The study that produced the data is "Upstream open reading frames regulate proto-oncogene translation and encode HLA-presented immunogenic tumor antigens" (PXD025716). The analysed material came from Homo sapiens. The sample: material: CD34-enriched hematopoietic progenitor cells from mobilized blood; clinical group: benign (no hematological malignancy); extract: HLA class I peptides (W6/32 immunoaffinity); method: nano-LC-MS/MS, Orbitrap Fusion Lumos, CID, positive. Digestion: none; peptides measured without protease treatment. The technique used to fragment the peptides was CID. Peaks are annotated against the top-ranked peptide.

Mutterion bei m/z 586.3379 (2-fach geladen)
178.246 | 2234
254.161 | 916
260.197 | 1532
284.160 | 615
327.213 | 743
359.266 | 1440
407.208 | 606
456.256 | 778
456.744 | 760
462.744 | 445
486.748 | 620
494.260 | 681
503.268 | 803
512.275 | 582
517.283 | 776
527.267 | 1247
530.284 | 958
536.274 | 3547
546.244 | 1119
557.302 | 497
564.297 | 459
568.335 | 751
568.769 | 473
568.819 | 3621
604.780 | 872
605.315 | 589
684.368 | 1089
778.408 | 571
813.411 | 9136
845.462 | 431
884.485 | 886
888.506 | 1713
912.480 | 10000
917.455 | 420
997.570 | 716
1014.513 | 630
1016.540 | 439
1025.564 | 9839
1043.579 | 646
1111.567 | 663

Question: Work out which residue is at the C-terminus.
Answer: The residue is lysine (K).

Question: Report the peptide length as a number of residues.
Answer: Peptide length = 10 residues.

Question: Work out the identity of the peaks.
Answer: y2 = 260.20, y3 = 359.27, y7 = 845.46, b3 = 327.21, b4 = 456.26, b6 = 684.37, b7 = 813.41, b7++ = 407.21, b8 = 912.48, b8++ = 456.74, b9 = 1025.56, a8 = 884.49, a9 = 997.57

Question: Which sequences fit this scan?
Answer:
- AVREEVEVLK: very high, 99%

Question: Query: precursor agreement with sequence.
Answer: Taking 586.3377 as the calculated m/z, the error equals +0.3 ppm.

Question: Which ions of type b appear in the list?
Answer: b3, b4, b6, b7, b8 and b9.

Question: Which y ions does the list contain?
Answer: y2, y3 and y7.